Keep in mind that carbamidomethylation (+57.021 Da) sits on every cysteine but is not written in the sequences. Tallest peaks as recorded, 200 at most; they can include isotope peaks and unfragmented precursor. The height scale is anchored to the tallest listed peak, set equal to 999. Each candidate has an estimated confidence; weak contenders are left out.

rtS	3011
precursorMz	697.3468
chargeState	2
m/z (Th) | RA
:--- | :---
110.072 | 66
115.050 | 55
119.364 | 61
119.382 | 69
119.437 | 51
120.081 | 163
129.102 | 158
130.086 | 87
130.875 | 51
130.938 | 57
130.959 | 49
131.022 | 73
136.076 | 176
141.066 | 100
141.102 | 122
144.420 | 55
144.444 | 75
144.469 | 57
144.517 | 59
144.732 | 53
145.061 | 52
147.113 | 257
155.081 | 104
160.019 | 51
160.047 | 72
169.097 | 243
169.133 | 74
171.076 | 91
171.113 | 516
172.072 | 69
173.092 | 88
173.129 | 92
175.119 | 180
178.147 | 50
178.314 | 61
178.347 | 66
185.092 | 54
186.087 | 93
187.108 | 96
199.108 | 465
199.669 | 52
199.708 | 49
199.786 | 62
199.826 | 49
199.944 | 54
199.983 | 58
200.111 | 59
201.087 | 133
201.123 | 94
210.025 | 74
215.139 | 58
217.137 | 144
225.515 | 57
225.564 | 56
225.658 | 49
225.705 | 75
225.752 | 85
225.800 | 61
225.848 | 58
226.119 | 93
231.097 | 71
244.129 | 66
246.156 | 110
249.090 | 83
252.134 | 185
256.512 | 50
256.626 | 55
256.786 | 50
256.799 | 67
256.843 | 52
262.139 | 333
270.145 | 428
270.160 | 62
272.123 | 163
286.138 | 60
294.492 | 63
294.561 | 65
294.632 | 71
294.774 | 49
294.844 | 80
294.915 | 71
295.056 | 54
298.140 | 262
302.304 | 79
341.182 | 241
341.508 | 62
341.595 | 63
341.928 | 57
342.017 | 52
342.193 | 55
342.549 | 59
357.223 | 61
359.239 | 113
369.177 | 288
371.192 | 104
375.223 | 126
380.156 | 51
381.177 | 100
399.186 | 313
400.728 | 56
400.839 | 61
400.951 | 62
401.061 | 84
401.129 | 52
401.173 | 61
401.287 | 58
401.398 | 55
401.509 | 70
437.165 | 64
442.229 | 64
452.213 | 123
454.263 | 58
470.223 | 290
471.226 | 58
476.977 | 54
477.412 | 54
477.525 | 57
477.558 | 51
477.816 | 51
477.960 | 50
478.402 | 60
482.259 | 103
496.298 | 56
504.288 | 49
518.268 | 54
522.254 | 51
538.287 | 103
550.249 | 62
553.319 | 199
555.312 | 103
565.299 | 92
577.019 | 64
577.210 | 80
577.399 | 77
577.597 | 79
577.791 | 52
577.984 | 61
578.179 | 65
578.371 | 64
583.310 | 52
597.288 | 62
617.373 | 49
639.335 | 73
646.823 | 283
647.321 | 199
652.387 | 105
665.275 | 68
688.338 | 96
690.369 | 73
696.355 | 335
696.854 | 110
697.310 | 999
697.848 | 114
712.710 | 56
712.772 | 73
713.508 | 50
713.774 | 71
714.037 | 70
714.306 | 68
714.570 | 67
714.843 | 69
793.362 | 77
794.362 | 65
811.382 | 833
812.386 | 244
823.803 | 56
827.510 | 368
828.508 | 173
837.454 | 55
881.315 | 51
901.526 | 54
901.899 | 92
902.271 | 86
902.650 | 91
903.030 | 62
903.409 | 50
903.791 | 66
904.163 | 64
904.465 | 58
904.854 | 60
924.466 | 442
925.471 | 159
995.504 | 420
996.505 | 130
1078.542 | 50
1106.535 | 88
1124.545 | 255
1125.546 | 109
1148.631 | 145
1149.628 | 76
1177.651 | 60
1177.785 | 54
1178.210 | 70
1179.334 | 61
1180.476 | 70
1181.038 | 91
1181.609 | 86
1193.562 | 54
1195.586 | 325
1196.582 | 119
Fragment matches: 147.113 y1; 262.139 y2; 375.223 y3; 538.287 y4; 639.335 y5; 811.382 y7; 924.466 y8; 995.504 y9; 1124.545 y10; 1195.586 y11; 646.823 y12^2; 199.108 b2; 270.145 b3; 399.186 b4; 470.223 b5; 583.310 b6; 129.102 y1-H2O; 130.086 y1-NH3; 244.129 y2-H2O; 1106.535 y10-H2O; 252.134 b3-H2O; 381.177 b4-H2O; 452.213 b5-H2O; 565.299 b6-H2O; 171.113 a2; 371.192 a4; 442.229 a5; 555.312 a6; 688.338 precursor-H2O^2; 141.102 internal PA-CO; 169.097 internal PA; 173.092 internal AE-CO; 201.087 internal AE; 272.123 internal AEA; 286.138 internal IN[Deamidated]G; 298.140 internal PAE; 369.177 internal PAEA; 437.165 internal N[Deamidated]GTY; 482.259 internal PAEAI; 597.288 internal PAEAIN[Deamidated]; 136.076 Y immonium; 471.226 b5 isotope; 647.321 y12^2 isotope; 812.386 y7 isotope; 925.471 y8 isotope; 996.505 y9 isotope; 1125.546 y10 isotope; 1196.582 y11 isotope
Rank 1: TPAEAIN[Deamidated]GTYIDK
Chance of being right: 95%
Alternatives: none
Mods: deamidation on N7 | Formula: C61H96N14O23 | Calculated mass: 1392.6773 Da | Share of listed intensity explained: 44% | Bonds covered: 11 of 12 | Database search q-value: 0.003 | Observed mass: 1392.679 Da | Residues the ladder does not order: N7-G8

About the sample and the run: Sample source (organism): Phaffia rhodozyma. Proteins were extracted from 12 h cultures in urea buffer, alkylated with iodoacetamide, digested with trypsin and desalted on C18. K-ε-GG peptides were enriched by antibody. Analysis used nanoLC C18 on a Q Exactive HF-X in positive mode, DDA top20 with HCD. The sample: strain: CBS 6938; material: cells; time: 12 h culture; extract: K-ε-GG ubiquitin remnant peptide enrichment. The proteins were cleaved with trypsin. Spectra from Q Exactive HF-X, fragmentation method HCD.